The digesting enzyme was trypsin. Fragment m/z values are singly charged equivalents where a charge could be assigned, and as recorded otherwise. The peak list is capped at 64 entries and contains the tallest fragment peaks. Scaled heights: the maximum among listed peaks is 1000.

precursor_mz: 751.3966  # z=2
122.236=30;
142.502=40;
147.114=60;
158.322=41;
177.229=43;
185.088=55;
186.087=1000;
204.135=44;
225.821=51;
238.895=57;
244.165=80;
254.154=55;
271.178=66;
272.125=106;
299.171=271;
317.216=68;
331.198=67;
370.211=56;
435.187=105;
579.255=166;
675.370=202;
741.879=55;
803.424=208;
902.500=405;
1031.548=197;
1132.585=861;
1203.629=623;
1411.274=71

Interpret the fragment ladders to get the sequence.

The precursor ion at m/z 751.3966 carries charge 2+, so its neutral mass is 1500.779 Da.

y ladder as read from the C-terminus, with water plus a proton (19.018) as the base:
y1 147.114: +128.096 = K
y2 244.165: +97.051 = P
y3 331.198: +87.033 = S
y 675.370: +344.172 = a gap, not read here
y 803.424: +128.054 = Q
y 902.500: +99.076 = V
y 1031.548: +129.048 = E
y 1132.585: +101.037 = T
y 1203.629: +71.044 = A
Remainder from the last y ion to MH+: 298.16 = a gap, not read here

b ladder as read from the N-terminus, with a proton (1.007) as the base:
b2 186.087: +185.080 = maybe A + N, or G + Q; order not shown
b3 299.171: +113.084 = L/I
b4 370.211: +71.040 = A

That gives <gap 185.080>LATEVQ<gap 344.172>SPK; these steps do not settle the rest. Any L could be I.

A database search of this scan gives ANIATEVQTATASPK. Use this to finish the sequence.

AN weighs 185.080, for the gap of 185.080.
TATA weighs 344.170, for the gap of 344.172.
Calculated mass 1500.778 Da; observed 1500.779 Da.

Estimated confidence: almost certain, 99%
Ion assignments: y1 at 147.11, b2 at 186.09, y2 at 244.17, a3 at 271.18, b3 at 299.17, y3 at 331.20, b4 at 370.21, y7 at 675.37, y8 at 803.42, y9 at 902.50, y10 at 1031.55, y11 at 1132.59, y12 at 1203.63